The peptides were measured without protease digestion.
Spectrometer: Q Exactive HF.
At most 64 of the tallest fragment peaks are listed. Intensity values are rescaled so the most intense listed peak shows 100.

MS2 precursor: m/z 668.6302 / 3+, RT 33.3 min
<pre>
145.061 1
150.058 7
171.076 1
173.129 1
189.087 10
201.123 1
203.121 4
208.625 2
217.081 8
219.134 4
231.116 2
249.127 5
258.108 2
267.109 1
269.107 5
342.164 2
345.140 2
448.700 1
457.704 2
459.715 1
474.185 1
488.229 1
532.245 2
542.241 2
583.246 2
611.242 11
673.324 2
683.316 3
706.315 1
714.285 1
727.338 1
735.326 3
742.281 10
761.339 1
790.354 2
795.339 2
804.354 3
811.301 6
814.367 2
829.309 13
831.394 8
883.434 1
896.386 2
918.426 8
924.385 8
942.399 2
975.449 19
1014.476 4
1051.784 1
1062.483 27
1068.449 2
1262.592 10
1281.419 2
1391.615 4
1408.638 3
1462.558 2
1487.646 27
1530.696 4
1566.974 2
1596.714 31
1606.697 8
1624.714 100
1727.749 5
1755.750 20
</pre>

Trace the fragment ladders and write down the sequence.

Precursor neutral mass is 2002.869 Da (m/z 668.6302, charge state 3+).

y ions, from the C-terminus, starting at water plus a proton (19.018):
y1 150.058: +131.040 = M
y2 249.127: +99.069 = V
y? 673.324: +424.197 = a stretch that the mass alone does not identify
y? 831.394: +158.070 = perhaps A + S, or G + T (order unknown)
y? 918.426: +87.032 = S
y? 975.449: +57.023 = G
y? 1062.483: +87.034 = S
y? 1262.592: +200.109 = perhaps L/I + S, or T + V (order unknown)
y? 1530.696: +268.104 = perhaps H + M (order unknown)
Subtract the last y ion from the whole peptide (MH+): 473.18 = a stretch that the mass alone does not identify

In the b series, reading runs from the N-terminus and begins at a proton (1.007):
b2 217.081: +216.074 = perhaps C + L/I, or D + T, or E + S (order unknown)
b3 345.140: +128.059 = Q
b4 474.185: +129.045 = E
b5 611.242: +137.057 = H
b6 742.281: +131.039 = M
b7 829.309: +87.028 = S
b8 942.399: +113.090 = L/I
b? 1487.646: +545.247 = a stretch that the mass alone does not identify
b? 1624.714: +137.068 = H
b? 1755.750: +131.036 = M
The whole peptide (MH+ - H2O) lies 230.12 above the last b ion, matching perhaps M + V (order unknown)

Across the two ladders, b 1487.646 to the complement of y 673.324: 156.09 = R

From these steps alone: <216.074>QEHMSLSGS<158.070>RHMVM. Any L could be I.

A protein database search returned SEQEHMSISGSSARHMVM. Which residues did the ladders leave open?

Gap 216.074 -> SE (216.075)
Gap 158.070 -> SA (158.069)
Peptide mass: 2002.866 Da (calculated).

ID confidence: 0.99
Labelled peaks: 145.061 -> SG internal | 150.058 -> y1 | 173.129 -> SI-CO internal | 189.087 -> a2 | 201.123 -> SI internal | 217.081 -> b2 | 231.116 -> y2-H2O | 249.127 -> y2 | 258.108 -> EQ internal | 267.109 -> EH internal | 269.107 -> HM internal | 345.140 -> b3 | 459.715 -> y8++ | 474.185 -> b4 | 488.229 -> y9++ | 583.246 -> a5 | 611.242 -> b5 | 673.324 -> y5 | 714.285 -> a6 | 727.338 -> y6-NH3 | 735.326 -> b14-H2O++ | 742.281 -> b6 | 804.354 -> b15-NH3++ | 811.301 -> b7-H2O | 814.367 -> y7-NH3 | 829.309 -> b7 | 831.394 -> y7 | 918.426 -> y8 | 924.385 -> b8-H2O | 942.399 -> b8 | 975.449 -> y9 | 1062.483 -> y10 | 1068.449 -> b10-H2O | 1262.592 -> y12 | 1487.646 -> b14 | 1530.696 -> y14 | 1596.714 -> a15 | 1606.697 -> b15-H2O | 1624.714 -> b15 | 1727.749 -> a16 | 1755.750 -> b16